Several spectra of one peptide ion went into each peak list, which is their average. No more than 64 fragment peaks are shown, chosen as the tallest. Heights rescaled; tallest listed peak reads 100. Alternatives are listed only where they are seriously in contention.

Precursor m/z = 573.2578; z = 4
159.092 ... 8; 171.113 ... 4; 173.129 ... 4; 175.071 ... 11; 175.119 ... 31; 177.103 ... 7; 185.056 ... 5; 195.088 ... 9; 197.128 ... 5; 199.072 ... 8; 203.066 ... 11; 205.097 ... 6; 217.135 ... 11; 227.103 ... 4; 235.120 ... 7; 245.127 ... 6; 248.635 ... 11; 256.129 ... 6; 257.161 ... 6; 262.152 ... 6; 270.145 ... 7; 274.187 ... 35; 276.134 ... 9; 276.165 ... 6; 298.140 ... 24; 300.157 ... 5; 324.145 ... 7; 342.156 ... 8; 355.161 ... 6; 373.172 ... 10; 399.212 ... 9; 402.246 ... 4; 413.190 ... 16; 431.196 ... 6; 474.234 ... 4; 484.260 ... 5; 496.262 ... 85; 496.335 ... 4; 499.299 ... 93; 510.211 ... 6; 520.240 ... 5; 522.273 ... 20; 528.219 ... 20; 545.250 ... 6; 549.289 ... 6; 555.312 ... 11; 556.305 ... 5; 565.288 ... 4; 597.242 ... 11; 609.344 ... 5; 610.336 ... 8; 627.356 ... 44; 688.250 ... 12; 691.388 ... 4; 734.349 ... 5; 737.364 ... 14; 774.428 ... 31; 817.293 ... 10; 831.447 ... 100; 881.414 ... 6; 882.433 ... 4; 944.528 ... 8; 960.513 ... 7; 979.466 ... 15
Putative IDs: {"HGFADC[+57.0215]EPFADYRLDPHSR": "99%"}
Elemental formula: C100H140N30O31S
Intensity explained: 32%
Source protein: Uncharacterized N-acetyltransferase YedL (yedL, P76319)
Position in protein: 128-146
Peaks accounted for:
* 175.119 = y1 +R
* 262.152 = y2 +S
* 399.212 = y3 +H
* 496.262 = y4 +P
* 248.635 = y4²⁺
* 522.273 = y8²⁺
* 737.364 = y12²⁺
* 195.088 = b2 +HG
* 342.156 = b3 +F
* 413.190 = b4 +A
* 528.219 = b5 +D
* 688.250 = b6 +C[+57.0215]
* 817.293 = b7 +E
* 245.127 = y2-NH3
* 324.145 = b3-H2O
* 510.211 = b5-H2O
* 276.134 = internal-GFA
* 431.196 = internal-PFAD

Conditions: Species: Escherichia coli. Fragmentation | HCD.